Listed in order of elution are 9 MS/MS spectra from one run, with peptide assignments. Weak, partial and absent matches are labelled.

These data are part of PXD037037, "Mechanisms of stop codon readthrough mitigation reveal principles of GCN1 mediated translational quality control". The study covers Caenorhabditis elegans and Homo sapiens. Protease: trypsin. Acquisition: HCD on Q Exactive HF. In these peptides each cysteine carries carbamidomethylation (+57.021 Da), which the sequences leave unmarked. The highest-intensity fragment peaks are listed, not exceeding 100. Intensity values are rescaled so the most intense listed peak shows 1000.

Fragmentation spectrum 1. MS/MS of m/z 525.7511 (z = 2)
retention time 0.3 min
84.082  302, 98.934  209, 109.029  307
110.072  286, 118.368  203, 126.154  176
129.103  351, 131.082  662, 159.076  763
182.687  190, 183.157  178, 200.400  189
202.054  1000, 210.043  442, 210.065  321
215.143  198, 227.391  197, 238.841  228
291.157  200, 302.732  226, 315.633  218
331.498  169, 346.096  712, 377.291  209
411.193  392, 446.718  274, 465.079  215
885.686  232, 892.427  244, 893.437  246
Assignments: none
Rank 1: none found
Neutral mass: 1049.488 Da

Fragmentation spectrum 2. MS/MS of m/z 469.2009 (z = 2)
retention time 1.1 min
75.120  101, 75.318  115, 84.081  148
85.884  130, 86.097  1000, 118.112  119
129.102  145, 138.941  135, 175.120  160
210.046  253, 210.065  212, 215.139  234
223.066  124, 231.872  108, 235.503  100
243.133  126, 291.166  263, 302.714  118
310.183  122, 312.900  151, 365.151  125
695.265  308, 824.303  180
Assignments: none
Rank 1: none found
Neutral mass: 936.387 Da

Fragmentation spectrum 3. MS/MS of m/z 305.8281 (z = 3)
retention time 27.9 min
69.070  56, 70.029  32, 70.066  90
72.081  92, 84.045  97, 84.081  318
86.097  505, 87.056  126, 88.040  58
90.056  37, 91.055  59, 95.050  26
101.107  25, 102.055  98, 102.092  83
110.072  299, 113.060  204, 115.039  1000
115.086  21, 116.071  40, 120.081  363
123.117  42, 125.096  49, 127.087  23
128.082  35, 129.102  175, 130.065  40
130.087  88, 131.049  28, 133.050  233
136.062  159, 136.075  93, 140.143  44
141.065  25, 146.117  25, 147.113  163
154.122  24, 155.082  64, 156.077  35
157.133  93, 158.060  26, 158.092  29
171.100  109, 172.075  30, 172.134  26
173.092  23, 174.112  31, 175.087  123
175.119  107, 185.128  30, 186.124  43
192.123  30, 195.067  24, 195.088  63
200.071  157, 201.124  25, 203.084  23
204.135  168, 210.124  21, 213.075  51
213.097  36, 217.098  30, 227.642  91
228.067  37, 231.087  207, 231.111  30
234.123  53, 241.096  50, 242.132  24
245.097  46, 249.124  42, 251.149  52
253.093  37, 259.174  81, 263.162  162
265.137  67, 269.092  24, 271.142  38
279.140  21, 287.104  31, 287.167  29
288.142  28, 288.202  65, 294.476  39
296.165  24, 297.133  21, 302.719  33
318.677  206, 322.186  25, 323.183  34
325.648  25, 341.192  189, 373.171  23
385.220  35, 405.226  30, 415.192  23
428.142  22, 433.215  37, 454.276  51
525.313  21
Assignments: none
Rank 1: not identified
Neutral mass: 914.462 Da

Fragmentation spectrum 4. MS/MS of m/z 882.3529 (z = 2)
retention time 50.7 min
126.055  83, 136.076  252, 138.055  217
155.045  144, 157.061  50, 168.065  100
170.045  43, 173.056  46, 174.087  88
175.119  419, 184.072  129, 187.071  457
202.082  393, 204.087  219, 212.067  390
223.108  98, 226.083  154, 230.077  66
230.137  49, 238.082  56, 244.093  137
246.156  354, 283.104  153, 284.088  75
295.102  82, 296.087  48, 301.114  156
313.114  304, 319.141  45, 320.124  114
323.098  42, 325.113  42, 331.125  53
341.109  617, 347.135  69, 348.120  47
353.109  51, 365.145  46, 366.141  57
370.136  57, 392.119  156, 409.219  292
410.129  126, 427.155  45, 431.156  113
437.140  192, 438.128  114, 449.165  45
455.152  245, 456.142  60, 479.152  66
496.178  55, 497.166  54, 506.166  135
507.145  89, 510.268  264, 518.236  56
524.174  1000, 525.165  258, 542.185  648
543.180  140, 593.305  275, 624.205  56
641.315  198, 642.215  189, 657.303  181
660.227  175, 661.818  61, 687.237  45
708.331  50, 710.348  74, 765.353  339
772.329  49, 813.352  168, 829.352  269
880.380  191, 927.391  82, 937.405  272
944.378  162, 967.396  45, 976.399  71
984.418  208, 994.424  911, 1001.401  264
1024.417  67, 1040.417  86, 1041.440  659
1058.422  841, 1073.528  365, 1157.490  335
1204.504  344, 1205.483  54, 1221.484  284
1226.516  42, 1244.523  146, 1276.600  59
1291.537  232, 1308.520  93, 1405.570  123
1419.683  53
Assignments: none
Rank 1: unassigned
Neutral mass: 1762.691 Da

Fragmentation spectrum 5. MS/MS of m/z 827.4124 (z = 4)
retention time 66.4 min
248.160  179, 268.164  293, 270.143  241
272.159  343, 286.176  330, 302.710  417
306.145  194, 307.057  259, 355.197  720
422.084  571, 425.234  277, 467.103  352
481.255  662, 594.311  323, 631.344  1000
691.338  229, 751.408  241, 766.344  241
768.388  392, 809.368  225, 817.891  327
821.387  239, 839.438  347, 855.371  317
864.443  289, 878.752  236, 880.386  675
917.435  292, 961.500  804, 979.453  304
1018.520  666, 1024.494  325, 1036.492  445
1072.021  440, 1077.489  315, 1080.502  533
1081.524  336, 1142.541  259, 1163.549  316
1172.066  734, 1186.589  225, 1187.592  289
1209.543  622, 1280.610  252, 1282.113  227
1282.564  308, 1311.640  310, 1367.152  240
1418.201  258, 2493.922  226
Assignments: none
Rank 1: unassigned
Neutral mass: 3305.620 Da

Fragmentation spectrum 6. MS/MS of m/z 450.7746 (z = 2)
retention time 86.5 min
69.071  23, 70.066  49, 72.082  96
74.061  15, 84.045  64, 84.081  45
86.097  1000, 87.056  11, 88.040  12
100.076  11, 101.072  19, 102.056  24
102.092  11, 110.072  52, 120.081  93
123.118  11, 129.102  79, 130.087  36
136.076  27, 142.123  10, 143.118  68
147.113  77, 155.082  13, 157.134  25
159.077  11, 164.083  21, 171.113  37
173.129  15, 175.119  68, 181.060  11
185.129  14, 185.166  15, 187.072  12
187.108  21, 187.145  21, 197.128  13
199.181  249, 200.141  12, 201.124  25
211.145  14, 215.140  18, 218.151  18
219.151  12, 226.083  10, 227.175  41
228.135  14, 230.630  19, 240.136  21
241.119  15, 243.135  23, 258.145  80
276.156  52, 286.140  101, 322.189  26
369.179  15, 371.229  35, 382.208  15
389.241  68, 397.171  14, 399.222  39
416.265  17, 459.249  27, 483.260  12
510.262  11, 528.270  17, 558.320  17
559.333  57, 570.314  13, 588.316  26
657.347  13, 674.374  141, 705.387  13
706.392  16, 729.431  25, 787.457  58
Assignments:
y1: 147.113
y2: 276.156
y3: 389.241
b2: 171.113
b3: 286.140
b4: 399.222
y1-H2O: 129.102
y1-NH3: 130.087
y3-H2O: 371.229
a2: 143.118
a3: 258.145
internal AD-CO: 159.077
internal AD: 187.072
internal LI-CO: 199.181
internal LE-CO: 215.140
internal LI: 227.175
internal LE: 243.135
imm V: 72.082
imm E-H2O: 84.045
imm K-NH3: 84.081
imm L/I: 86.097
imm D: 88.040
imm E: 102.056
Rank 1: VADLILEK
Confidence: weak, 40%
Alternative assignments: TLSPILEK [very weak, 35%]; none of these [very weak, 25%]
Neutral mass: 899.535 Da

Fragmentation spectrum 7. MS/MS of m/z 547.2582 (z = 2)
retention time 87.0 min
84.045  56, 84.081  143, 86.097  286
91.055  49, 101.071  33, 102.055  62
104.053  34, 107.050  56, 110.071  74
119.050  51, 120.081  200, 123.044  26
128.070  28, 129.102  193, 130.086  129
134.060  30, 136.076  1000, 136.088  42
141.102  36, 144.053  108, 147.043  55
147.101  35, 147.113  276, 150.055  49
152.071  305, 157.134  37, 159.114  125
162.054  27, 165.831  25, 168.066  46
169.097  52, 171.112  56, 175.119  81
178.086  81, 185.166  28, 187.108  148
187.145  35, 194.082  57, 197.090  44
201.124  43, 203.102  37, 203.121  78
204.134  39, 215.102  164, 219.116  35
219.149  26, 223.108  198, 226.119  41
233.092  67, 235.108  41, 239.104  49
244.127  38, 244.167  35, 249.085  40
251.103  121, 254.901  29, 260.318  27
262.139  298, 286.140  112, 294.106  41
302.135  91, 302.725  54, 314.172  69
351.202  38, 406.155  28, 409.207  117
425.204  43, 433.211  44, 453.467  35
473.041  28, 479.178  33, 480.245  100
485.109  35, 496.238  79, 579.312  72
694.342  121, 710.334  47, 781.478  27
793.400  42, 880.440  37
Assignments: none
Rank 1: none found
Neutral mass: 1092.502 Da

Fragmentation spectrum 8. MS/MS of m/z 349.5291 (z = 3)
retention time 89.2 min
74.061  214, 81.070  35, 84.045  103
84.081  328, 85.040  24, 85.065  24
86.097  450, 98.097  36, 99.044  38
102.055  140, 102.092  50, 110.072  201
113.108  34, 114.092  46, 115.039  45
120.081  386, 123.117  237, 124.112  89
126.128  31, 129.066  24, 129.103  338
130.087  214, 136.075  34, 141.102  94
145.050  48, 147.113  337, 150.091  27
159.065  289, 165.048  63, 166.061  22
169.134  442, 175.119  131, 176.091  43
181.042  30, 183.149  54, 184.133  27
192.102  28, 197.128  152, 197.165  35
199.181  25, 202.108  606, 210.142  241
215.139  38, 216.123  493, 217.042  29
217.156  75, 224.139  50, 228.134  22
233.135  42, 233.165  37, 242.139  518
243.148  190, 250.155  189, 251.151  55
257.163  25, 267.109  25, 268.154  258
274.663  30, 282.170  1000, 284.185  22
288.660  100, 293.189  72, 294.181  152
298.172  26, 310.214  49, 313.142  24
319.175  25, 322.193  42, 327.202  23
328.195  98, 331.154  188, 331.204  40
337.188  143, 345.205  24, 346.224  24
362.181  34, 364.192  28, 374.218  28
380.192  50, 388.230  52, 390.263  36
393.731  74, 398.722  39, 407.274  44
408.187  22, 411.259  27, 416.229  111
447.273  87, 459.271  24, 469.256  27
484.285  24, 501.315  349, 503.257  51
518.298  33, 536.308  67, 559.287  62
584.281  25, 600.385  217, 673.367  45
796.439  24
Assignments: none
Rank 1: unknown
Neutral mass: 1045.565 Da

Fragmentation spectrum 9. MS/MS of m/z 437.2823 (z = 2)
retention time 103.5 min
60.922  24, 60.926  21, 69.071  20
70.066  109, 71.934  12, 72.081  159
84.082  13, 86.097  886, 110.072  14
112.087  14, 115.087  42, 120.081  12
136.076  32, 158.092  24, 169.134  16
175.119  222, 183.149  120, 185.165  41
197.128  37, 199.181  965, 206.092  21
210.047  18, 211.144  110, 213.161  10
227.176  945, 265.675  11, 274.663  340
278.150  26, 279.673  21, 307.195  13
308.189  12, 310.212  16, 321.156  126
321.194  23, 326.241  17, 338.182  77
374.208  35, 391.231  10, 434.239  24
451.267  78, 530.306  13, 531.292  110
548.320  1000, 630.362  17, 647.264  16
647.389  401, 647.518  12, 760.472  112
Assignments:
y1: 175.119
y2: 338.182
y3: 451.267
y4: 548.320
y4²⁺: 274.663
y5: 647.389
y6: 760.472
b2: 227.176
b3: 326.241
y1-NH3: 158.092
y2-NH3: 321.156
y3-NH3: 434.239
y4-H2O: 530.306
y4-NH3: 531.292
y5-NH3: 630.362
a2: 199.181
internal VP-CO: 169.134
internal PI-CO: 183.149
internal LV-CO: 185.165
internal VP: 197.128
internal PI: 211.144
internal LV: 213.161
internal LVP: 310.212
internal PIY: 374.208
imm P: 70.066
imm V: 72.081
imm L/I: 86.097
imm R-NH3: 112.087
imm Y: 136.076
Rank 1: ILVPIYR
Confidence: strong, 95%
Alternative assignments: nothing close
Modified residues: none
Monoisotopic mass: 872.5484 Da
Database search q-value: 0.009
Neutral mass: 872.550 Da
Residues the ladder does not order: none